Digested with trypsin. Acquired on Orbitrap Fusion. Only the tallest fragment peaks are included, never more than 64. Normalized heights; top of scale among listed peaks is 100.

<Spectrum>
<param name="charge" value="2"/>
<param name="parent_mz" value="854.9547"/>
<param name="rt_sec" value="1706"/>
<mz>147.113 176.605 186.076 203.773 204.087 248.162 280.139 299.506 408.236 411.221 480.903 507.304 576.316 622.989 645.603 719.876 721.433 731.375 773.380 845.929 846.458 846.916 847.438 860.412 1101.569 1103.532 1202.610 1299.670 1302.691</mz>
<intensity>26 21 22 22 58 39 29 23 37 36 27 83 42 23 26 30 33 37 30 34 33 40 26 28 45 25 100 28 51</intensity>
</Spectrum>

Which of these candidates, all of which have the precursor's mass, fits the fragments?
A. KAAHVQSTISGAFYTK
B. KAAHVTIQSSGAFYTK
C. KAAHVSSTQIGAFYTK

The answer is B.

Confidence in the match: 0.99
Fragment assignments:
y1 147.11
y2 248.16
y3 411.22
y7 773.38
y8 860.41
y10 1101.57
y11 1202.61
y13²⁺ 719.88
b4 408.24
b5 507.30
b7 721.43
b12²⁺ 576.32
b14²⁺ 731.38
prec-H2O²⁺ 845.93
prec-NH3²⁺ 846.46
internal AAH 280.14